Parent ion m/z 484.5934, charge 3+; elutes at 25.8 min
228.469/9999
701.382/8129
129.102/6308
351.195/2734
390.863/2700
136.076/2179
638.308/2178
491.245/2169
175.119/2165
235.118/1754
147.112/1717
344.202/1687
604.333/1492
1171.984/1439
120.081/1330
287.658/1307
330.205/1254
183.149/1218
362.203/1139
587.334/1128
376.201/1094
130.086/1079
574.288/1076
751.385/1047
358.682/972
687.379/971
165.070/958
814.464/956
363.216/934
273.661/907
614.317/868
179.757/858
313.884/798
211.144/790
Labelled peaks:
mz,ion
147.112,y1
491.245,y4
604.333,y5
701.382,y6
351.195,y6^2+
814.464,y7
638.308,b5
751.385,b6
376.201,b6^2+
129.102,y1-H2O
130.086,y1-NH3
363.216,int. KPH
Putative peptide: M(+15.99)QKPHLPLSQEK [very likely]
Modified residues: oxidation on M1
Theoretical neutral mass: 1450.7602 Da
Mass error: -1.3 ppm
Matched intensity: 44%
Bonds covered: 5 of 11
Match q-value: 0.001
Stretches of unproven order: M1-H5, S9-E11

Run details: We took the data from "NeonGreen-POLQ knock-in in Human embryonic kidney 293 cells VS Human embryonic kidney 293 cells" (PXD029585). The material is from Homo sapiens. Sample details: strain: HEK-293T; material: nuclear extract; extract: mNeonGreen-Trap immunoprecipitation. Protein digestion was performed with trypsin. Peptides were fragmented with HCD and the spectra were recorded on Orbitrap Exploris 480.